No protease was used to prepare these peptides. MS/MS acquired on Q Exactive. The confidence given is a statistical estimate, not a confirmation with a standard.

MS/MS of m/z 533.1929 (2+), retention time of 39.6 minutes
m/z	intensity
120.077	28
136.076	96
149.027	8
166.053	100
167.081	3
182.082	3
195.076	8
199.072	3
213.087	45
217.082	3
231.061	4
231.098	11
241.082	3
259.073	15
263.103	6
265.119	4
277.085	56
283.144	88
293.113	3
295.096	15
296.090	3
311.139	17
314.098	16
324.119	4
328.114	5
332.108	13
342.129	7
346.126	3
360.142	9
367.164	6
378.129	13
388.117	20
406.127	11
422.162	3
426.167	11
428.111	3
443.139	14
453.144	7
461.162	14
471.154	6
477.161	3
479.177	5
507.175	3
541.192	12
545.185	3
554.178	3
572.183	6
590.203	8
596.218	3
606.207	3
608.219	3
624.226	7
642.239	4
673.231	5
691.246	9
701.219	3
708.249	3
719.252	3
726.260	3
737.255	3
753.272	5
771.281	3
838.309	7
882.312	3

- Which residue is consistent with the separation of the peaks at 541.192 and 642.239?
  The difference is 101.047, which corresponds to threonine (T), residue mass 101.048.

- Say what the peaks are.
  136.076 (Imm-Y), 166.053 (y1), 199.072 (internal DT-H2O), 217.082 (internal DT), 231.061 (internal DD), 231.098 (y2-CH4SO), 263.103 (internal FD), 277.085 (y2-H2O), 283.144 (a2), 295.096 (y2), 311.139 (b2), 314.098 (internal DDT-H2O), 328.114 (internal DTE-H2O), 332.108 (internal DDT), 346.126 (internal DTE), 360.142 (y3-CH4SO), 378.129 (internal FDD), 406.127 (y3-H2O), 426.167 (b3), 479.177 (internal FDDT), 507.175 (y4-H2O), 541.192 (b4), 624.226 (b5-H2O), 642.239 (b5), 753.272 (b6-H2O), 771.281 (b6), 838.309 (y7-CH4SO), 882.312 (b7-H2O)

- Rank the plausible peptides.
  YFDDTEEM(+15.99)
P(correct): 99%

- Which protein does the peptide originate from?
  Beta/gamma crystallin domain-containing protein 1 (CRYBG1, Q9Y4K1), residues 1548 to 1555.